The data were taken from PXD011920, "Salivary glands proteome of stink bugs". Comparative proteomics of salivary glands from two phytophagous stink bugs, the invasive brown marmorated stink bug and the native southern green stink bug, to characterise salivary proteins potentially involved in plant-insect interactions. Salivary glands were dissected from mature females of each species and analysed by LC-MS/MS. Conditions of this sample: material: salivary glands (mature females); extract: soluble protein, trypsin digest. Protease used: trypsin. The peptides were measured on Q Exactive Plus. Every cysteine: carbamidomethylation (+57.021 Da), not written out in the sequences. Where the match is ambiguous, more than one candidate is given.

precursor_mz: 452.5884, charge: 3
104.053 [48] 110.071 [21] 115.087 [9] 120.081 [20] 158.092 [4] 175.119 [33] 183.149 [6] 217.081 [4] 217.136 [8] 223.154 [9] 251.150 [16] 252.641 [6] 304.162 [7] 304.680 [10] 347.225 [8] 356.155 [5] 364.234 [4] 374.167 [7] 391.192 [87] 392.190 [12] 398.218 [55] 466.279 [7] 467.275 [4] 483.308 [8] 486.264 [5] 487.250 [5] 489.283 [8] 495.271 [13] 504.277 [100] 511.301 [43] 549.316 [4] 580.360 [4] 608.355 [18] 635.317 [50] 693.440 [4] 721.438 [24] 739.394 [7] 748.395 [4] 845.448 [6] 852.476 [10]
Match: FLHIPLMLSER (high)
Elemental formula: C63H102N16O15S; Precursor error: +0.2 ppm; Cleavages seen: 8 of 10; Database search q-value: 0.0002; Precursor neutral mass: 1354.743 Da; Stretches of unproven order: F1-H3
Fragment annotation:
104.053: immonium M
110.071: immonium H
120.081: immonium F
158.092: y(1)-NH3
175.119: y(1)
217.081: SE internal
223.154: LH-CO internal
251.150: LH internal
252.641: y(4)²⁺
304.162: y(2)
304.680: b(5)²⁺
364.234: LHI internal
374.167: y(3)-NH3
391.192: y(3)
398.218: b(3)
483.308: a(4)
486.264: y(4)-H2O
487.250: y(4)-NH3
504.277: y(4)
511.301: b(4)
580.360: a(5)
608.355: b(5)
635.317: y(5)
693.440: a(6)
721.438: b(6)
748.395: y(6)
845.448: y(7)
852.476: b(7)